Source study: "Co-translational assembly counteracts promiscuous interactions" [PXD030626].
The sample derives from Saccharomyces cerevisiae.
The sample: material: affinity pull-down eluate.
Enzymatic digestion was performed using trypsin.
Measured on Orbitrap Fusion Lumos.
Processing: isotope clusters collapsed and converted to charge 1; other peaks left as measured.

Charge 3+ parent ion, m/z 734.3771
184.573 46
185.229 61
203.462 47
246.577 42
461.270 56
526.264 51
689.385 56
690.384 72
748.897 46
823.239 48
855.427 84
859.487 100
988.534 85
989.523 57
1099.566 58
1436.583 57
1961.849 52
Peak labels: y4 at 461.27, internal PLWE at 526.26, y6 at 689.39, b7 at 855.43, y8 at 859.49, y9 at 988.53, y10-NH3 at 1099.57
Assignment: ELSPLWEMVQEGIDLNSIK
Posterior probability: 0.90
Modified residues: none
Monoisotopic mass: 2200.1086 Da
Error: +0.4 ppm
Intensity explained: 48%
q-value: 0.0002
From protein: Cysteine desulfurase, mitochondrial (NFS1, P25374)
Protein's organism: Saccharomyces cerevisiae